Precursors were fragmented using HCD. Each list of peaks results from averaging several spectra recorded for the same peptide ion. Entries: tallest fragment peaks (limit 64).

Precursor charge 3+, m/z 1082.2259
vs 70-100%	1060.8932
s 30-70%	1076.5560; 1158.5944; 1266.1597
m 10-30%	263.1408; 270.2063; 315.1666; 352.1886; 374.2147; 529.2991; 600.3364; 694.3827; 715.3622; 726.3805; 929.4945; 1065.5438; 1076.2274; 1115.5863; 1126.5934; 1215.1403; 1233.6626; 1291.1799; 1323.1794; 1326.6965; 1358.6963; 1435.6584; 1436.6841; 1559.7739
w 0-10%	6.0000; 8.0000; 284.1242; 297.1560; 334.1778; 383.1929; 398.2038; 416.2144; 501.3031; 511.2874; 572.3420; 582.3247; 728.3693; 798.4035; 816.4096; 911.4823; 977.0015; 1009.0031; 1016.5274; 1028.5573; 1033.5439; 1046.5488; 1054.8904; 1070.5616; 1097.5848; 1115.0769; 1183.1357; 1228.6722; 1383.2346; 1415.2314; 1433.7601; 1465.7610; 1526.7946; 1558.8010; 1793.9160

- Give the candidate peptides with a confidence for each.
  - KGETLADTISVISTYVDAIVM[+15.9949]RHPQEGAAR [confident]

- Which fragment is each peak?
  [(263.1408, "internal YV"), (297.1560, "b3-H2O"), (315.1666, "b3"), (374.2147, "y4"), (398.2038, "b4-H2O"), (416.2144, "b4"), (501.3031, "a5"), (529.2991, "b5"), (572.3420, "a6"), (582.3247, "b6-H2O"), (600.3364, "b6"), (694.3827, "y13-CH4SO++"), (715.3622, "b7"), (726.3805, "y13++"), (728.3693, "y7"), (798.4035, "b8-H2O"), (816.4096, "b8"), (911.4823, "b9-H2O"), (929.4945, "b9"), (977.0015, "y18-CH4SO++"), (1009.0031, "y18++"), (1016.5274, "b10"), (1033.5439, "y19-CH4SO++"), (1060.8932, "parent-CH4SO+++"), (1065.5438, "y19++"), (1076.2274, "parent-H2O+++"), (1076.5560, "parent-NH3+++"), (1097.5848, "b11-H2O"), (1115.0769, "y20++"), (1115.5863, "b11"), (1126.5934, "y21-CH4SO++"), (1158.5944, "y21++"), (1183.1357, "y22-CH4SO++"), (1215.1403, "y22++"), (1228.6722, "b12"), (1291.1799, "y24-CH4SO++"), (1323.1794, "y24++"), (1326.6965, "y25-CH4SO++"), (1358.6963, "y25++"), (1383.2346, "y26-CH4SO++"), (1415.2314, "y26++"), (1433.7601, "y27-CH4SO++"), (1465.7610, "y27++"), (1526.7946, "y29-CH4SO++"), (1558.8010, "y29++"), (1793.9160, "b17")]